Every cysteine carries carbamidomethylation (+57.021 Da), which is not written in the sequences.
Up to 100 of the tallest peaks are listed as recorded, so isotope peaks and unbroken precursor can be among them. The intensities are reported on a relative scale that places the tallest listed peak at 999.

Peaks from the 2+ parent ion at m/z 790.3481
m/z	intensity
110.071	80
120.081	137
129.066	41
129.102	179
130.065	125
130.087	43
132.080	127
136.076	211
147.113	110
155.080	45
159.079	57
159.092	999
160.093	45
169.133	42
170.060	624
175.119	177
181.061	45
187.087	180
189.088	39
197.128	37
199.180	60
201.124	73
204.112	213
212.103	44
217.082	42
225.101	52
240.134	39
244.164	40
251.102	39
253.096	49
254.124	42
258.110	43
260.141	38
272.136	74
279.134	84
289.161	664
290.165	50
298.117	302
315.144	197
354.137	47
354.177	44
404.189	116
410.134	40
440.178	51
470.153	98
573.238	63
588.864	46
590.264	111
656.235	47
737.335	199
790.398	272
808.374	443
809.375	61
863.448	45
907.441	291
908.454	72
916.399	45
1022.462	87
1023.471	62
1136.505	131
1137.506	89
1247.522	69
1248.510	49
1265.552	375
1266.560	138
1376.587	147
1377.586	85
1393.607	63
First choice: WQENDVAFWDNR [very strong]
Modifications: none
Formula: C71H94N20O22
Precursor mass error: -2.2 ppm
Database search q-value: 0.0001
Order not shown by the fragments: none
Annotated peaks: 120.08 [F immonium] | 159.09 [W immonium] | 160.09 [W immonium+i] | 175.12 [y1] | 258.11 [int QE] | 272.14 [y2-17] | 289.16 [y2] | 290.17 [y2+i] | 298.12 [b2-17] | 315.14 [b2] | 404.19 [y3] | 573.24 [y4-17] | 590.26 [y4] | 656.24 [b5-17] | 737.34 [y5] | 808.37 [y6] | 809.38 [y6+i] | 907.44 [y7] | 1022.46 [y8] | 1023.47 [y8+i] | 1136.51 [y9] | 1137.51 [y9+i] | 1265.55 [y10] | 1266.56 [y10+i] | 1376.59 [y11-17] | 1377.59 [y11-17+i] | 1393.61 [y11]

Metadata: Enzyme used for proteolysis: trypsin. Acquired on Q Exactive with HCD.